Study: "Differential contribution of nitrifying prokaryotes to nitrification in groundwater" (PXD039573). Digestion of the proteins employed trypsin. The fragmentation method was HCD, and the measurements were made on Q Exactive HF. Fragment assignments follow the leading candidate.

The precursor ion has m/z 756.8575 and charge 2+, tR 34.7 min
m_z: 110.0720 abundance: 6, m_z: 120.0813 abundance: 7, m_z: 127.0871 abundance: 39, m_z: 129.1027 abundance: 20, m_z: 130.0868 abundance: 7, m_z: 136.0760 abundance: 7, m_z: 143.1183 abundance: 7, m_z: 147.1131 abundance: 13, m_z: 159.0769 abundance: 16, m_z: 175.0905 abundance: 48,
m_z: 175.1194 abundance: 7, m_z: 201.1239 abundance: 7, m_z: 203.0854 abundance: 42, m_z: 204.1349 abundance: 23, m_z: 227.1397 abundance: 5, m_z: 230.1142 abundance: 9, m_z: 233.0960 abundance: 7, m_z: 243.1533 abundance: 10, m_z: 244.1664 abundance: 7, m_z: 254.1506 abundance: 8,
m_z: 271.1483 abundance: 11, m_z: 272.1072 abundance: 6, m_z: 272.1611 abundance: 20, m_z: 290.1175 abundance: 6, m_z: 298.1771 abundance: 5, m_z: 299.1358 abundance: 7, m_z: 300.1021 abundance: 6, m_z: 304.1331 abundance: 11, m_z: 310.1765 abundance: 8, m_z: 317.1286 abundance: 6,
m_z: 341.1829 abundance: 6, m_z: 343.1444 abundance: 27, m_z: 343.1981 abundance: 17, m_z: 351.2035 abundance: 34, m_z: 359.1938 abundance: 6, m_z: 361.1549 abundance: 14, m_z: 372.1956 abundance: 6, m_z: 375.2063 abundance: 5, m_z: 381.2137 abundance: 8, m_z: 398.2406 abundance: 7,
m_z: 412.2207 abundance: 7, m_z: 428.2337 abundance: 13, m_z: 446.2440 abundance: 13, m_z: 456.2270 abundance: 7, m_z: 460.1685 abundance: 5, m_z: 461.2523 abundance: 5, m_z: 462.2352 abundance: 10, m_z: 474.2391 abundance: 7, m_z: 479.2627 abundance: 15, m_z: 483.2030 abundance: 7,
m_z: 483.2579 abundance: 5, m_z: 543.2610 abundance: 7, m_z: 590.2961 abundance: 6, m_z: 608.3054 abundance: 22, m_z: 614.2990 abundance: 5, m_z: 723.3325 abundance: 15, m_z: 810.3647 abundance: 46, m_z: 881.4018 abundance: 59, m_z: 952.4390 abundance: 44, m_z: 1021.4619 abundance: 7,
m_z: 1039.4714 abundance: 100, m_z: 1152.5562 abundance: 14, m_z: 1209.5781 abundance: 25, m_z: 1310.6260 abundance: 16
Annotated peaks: -
Suggested sequence: no confident match